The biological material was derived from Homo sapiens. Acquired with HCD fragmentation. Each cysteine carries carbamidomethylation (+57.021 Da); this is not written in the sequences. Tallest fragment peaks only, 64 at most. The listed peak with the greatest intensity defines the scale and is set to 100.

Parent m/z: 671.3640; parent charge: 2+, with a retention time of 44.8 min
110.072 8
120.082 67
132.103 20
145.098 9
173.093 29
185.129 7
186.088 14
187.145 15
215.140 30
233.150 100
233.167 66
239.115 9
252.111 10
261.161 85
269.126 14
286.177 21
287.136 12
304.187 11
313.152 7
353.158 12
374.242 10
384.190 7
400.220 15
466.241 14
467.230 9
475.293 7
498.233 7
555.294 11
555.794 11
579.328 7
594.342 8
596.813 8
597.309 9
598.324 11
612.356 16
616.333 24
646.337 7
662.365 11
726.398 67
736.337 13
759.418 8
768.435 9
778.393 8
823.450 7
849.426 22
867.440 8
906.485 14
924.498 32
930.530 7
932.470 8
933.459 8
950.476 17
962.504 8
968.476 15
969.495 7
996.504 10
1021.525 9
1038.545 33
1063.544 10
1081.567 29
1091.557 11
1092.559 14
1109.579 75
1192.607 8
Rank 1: FLITHNPTNATL, probability 99%
Chemical formula: C61H96N16O18 | Explained intensity: 86% | Bond coverage: 10 of 11 | Stretches of unproven order: F1-L2
Annotated peaks: 110.07 [imm. H], 120.08 [imm. F], 132.10 [y1], 145.10 [int AT-CO], 173.09 [int AT], 186.09 [int NA], 215.14 [y2-H2O], 233.15 [y2], 233.17 [a2], 239.12 [int TH], 252.11 [int HN], 261.16 [b2], 269.13 [int TNA-H2O], 286.18 [y3-H2O], 287.14 [int TNA], 304.19 [y3], 313.15 [int NPT], 353.16 [int THN], 374.24 [b3], 384.19 [int PTNA], 400.22 [y4-H2O], 466.24 [int ITHN], 475.29 [b4], 555.29 [b10^2+], 555.79 [b10^2+ M+1], 594.34 [b5-H2O], 596.81 [b11-H2O^2+], 597.31 [b11-NH3^2+], 598.32 [y6-H2O], 612.36 [b5], 616.33 [y6], 662.37 [precursor-H2O^2+], 726.40 [b6], 823.45 [b7], 849.43 [y8-H2O], 867.44 [y8], 906.49 [b8-H2O], 924.50 [b8], 950.48 [y9-H2O], 968.48 [y9], 1038.55 [b9], 1081.57 [y10], 1092.56 [b10-NH3], 1109.58 [b10], 1192.61 [b11-H2O]